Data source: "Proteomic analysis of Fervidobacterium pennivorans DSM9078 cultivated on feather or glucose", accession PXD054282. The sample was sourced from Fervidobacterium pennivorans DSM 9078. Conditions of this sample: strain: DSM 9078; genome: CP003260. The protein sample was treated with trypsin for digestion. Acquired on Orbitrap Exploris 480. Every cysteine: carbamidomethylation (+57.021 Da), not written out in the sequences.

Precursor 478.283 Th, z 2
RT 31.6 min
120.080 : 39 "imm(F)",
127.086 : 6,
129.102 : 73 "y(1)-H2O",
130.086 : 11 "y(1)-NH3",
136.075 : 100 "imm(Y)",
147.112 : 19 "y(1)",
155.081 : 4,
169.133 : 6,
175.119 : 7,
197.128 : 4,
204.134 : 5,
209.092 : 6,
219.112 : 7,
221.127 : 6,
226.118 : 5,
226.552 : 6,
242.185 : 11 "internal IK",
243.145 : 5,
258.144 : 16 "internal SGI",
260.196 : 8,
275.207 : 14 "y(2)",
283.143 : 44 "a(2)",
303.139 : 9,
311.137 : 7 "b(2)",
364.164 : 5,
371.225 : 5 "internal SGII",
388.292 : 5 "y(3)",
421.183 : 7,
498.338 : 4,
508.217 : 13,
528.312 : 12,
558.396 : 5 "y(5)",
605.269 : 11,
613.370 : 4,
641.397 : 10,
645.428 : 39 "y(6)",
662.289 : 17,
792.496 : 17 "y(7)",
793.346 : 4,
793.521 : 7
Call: YFSGIIKK (confident)
Chemical formula: C47H74N10O11 | Monoisotopic mass: 954.5539 Da | Share of listed intensity explained: 69% | Backbone bonds with an ion: 6 of 7 | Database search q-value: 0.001 | Source protein: DUF4940 domain-containing protein (Ferpe_1365, H9UD48) | Measured neutral mass: 954.551 Da | Residues whose order the peaks leave open: G4-I5
Probable co-eluting peptide: NKITAIMGPSGCGK (3+, m/z 478.58): y(2) (204.13), b(2) (243.15), y(3) (364.16), y(4) (421.18), y(5) (508.22), b(5) (528.31), y(6) (605.27), b(6) (641.40), y(7) (662.29)